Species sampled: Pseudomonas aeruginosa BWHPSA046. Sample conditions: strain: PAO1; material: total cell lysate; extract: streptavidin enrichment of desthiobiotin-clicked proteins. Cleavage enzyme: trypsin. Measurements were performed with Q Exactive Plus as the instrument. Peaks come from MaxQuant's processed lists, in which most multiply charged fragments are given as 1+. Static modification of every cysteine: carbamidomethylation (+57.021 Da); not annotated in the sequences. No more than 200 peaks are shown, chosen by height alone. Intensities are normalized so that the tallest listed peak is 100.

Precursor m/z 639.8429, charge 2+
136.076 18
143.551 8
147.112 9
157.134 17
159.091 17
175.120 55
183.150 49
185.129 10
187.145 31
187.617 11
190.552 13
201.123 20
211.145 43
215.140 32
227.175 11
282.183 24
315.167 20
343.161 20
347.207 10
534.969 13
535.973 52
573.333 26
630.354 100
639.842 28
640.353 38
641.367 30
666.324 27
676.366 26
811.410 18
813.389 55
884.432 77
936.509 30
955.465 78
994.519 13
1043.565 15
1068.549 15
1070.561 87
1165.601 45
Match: LPLAAFGEFSAR
ID confidence: confident
Modified residues: none
Molecular formula: C60H91N15O16
Intensity explained: 42%
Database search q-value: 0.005
Protein match: RecBCD enzyme subunit RecC (recC, A0A643IT06)
Position in protein: 942-953
Protein's organism: Pseudomonas aeruginosa
Observed mass: 1277.671 Da
Interpreted peaks: 157.134 [int. LA-CO] | 175.120 [y1] | 183.150 [a2] | 185.129 [int. LA] | 211.145 [b2] | 282.183 [int. PLA] | 666.324 [y6] | 813.389 [y7] | 884.432 [y8] | 955.465 [y9] | 1068.549 [y10] | 1165.601 [y11]